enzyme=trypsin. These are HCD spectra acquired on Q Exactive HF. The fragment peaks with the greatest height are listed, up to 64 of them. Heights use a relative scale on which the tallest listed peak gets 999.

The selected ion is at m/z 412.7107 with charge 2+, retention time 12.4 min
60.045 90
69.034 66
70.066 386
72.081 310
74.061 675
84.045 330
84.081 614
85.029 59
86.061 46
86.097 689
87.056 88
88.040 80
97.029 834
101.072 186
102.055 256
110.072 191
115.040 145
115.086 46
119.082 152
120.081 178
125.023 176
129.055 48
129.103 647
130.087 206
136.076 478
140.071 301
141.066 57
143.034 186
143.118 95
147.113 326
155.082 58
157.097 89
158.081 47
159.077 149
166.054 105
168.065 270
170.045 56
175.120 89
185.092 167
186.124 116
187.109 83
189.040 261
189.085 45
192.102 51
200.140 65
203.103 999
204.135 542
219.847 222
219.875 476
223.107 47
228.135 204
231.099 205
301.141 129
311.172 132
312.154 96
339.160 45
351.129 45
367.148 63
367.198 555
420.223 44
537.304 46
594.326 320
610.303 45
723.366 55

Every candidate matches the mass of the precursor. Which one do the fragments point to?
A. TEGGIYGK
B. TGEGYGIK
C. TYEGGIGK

A fits best. Counting the matched b and y ions gives 7 for A, 4 for B and 3 for C.

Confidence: almost certain, 99%
Peak labels: 147.113 (y1) | 204.135 (y2) | 367.198 (y3) | 537.304 (y5) | 594.326 (y6) | 723.366 (y7) | 231.099 (b2) | 129.103 (y1-H2O) | 130.087 (y1-NH3) | 186.124 (y2-H2O) | 187.109 (y2-NH3) | 74.061 (a1) | 203.103 (a2) | 228.135 (int(GGI)) | 84.045 (immonium E-H2O) | 84.081 (immonium K-NH3) | 86.097 (immonium L/I) | 102.055 (immonium E) | 136.076 (immonium Y)